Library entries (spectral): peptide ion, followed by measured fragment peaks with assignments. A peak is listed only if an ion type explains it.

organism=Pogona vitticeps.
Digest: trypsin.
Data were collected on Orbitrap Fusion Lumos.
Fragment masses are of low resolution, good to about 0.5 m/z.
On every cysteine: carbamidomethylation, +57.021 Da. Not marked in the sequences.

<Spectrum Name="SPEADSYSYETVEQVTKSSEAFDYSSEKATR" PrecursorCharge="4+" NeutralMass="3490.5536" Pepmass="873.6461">
<mz>185.2 314.3 471.6 500.3 673.5 691.4 722.4 750.5 778.6 789.5 819.5 831.7 837.4 843.6 869.4 886.2 904.1 914.9 941.6 953.7 969.4 998.5 1017.8 1060.4 1082.3 1129.6 1182.3 1203.6 1212.4 1246.8 1274.7 1328.4 1371.9 1577.7</mz>
<intensity>240 277 301 280 229 284 221 229 501 409 284 314 273 219 558 438 757 433 566 549 636 797 568 813 999 272 836 463 269 701 381 607 727 256</intensity>
<assignment>"b2" "b3" "y8 2+" "b5" "y6-H2O" "y6" "a7" "b7" "y7" "y14 2+" "b8-H2O" "y22 3+" "b8" "b15 2+" "parent-H2O 4+" "y23 3+" "y16 2+" "y24 3+" "y8" "y17 2+" "y25 3+" "y26 3+" "y18 2+" "y28 3+" "y19 2+" "b10" "y21 2+" "y10" "b11-H2O" "y22 2+" "y11" "y23 2+" "y24 2+" "y14"</assignment>
</Spectrum>
Confidence in the match: secure